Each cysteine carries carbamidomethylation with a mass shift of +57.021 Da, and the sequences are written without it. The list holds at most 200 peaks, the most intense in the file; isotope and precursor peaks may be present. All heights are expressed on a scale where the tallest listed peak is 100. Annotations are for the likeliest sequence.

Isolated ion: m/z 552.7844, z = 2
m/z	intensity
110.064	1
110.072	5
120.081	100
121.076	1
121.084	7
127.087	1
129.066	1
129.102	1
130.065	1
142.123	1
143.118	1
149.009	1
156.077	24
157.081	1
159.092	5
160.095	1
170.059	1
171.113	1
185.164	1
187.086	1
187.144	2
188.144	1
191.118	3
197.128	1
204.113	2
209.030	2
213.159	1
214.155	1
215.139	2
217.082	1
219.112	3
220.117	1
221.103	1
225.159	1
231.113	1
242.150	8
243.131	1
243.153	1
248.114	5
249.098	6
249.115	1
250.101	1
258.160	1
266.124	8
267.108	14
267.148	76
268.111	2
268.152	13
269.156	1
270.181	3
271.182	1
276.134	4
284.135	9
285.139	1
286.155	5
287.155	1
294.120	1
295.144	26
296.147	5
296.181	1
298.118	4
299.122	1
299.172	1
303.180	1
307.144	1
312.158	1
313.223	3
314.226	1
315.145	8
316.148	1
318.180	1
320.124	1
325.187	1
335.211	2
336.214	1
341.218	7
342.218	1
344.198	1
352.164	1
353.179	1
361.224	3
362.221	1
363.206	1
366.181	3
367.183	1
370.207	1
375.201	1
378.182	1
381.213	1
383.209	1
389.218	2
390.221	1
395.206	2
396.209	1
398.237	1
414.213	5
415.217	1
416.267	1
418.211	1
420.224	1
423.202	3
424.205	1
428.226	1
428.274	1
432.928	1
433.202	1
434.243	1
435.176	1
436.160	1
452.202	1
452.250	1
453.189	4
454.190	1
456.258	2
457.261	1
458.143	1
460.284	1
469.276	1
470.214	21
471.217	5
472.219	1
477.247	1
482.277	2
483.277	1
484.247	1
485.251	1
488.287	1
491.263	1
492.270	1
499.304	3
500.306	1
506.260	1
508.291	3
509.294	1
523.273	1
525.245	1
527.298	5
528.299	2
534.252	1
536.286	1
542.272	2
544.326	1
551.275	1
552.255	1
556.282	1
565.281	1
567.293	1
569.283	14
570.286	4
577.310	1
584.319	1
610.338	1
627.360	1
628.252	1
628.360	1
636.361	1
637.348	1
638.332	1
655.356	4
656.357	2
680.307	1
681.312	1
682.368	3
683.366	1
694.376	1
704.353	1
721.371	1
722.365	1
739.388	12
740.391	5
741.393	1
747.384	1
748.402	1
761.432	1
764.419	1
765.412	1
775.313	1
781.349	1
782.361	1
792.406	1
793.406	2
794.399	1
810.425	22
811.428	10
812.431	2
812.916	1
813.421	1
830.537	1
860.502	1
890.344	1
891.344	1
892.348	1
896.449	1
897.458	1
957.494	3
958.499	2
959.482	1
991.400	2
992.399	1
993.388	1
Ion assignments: 110.072 -> Imm-H; 120.081 -> Imm-F; 121.084 -> Imm-F+i; 129.066 -> int. AG; 143.118 -> int. GI-CO; 156.077 -> y1; 157.081 -> y1+i; 159.092 -> Imm-W; 160.095 -> Imm-W+i; 171.113 -> int. GI; 185.164 -> int. IV-CO; 191.118 -> int. FA-CO; 213.159 -> int. IV; 219.112 -> int. FA; 220.117 -> int. FA+i; 242.150 -> int. AGI; 243.153 -> int. AGI+i; 258.160 -> int. VW-CO; 266.124 -> y2-H2O; 267.108 -> y2-NH3; 267.148 -> a2; 268.111 -> y2-NH3+i; 268.152 -> a2+i; 269.156 -> a2+2i; 270.181 -> int. GIV; 271.182 -> int. GIV+i; 276.134 -> int. FAG; 284.135 -> y2; 285.139 -> y2+i; 286.155 -> int. VW; 295.144 -> b2; 296.147 -> b2+i; 315.145 -> int. WQ; 316.148 -> int. WQ+i; 341.218 -> int. AGIV; 342.218 -> int. AGIV+i; 366.181 -> b3; 367.183 -> b3+i; 389.218 -> int. FAGI; 390.221 -> int. FAGI+i; 395.206 -> a4; 396.209 -> a4+i; 414.213 -> int. VWQ; 415.217 -> int. VWQ+i; 423.202 -> b4; 424.205 -> b4+i; 452.202 -> y3-H2O; 453.189 -> y3-NH3; 454.190 -> y3-NH3+i; 456.258 -> int. GIVW; 457.261 -> int. GIVW+i; 470.214 -> y3; 471.217 -> y3+i; 472.219 -> y3+2i; 508.291 -> a5; 509.294 -> a5+i; 527.298 -> int. IVWQ; 528.299 -> int. IVWQ+i; 536.286 -> b5; 551.275 -> y4-H2O; 569.283 -> y4; 570.286 -> y4+i; 682.368 -> y5; 683.366 -> y5+i; 722.365 -> y6-NH3; 739.388 -> y6; 740.391 -> y6+i; 741.393 -> y6+2i; 793.406 -> y7-NH3; 810.425 -> y7; 811.428 -> y7+i; 812.431 -> y7+2i; 957.494 -> y8; 958.499 -> y8+i
Ranking: {"FFAGIVWQH": "99%"}
Modified residues: none | Chemical formula: C56H73N13O11 | Monoisotopic mass: 1103.5553 Da | Mass error: -0.9 ppm | Intensity explained: 82% | Order taken from the database: none

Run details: Sample source (organism): Homo sapiens. Peptide fragmentation: HCD.